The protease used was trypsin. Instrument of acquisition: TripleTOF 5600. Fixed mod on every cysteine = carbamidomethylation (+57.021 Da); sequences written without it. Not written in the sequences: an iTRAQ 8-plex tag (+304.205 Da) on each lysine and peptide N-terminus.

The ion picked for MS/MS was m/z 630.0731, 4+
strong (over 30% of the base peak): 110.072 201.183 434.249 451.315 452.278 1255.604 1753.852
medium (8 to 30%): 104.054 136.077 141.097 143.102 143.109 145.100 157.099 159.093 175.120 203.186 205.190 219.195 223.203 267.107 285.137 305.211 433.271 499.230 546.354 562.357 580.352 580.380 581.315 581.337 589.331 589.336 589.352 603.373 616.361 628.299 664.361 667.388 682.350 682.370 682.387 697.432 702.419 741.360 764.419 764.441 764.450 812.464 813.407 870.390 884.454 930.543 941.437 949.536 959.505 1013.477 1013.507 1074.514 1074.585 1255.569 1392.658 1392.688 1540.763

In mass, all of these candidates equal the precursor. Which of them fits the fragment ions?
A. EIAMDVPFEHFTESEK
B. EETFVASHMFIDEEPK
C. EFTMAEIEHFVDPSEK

Answer: C, EFTMAEIEHFVDPSEK.

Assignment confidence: secure, 99%
Peak identities:
104.05	immonium M
110.07	immonium H
267.11	int(EH)
305.21	whole tag
434.25	b1+
451.32	y1+
499.23	int(HFVD)
562.36	y2-H2O+
580.35	y2+
581.32	b2+
664.36	b3-H2O+
667.39	y3+
682.37	b3+
764.45	y4+
813.41	b4+
884.45	b5+
1013.48	b6+
1255.60	b8+
1392.69	b9+
1753.85	b12+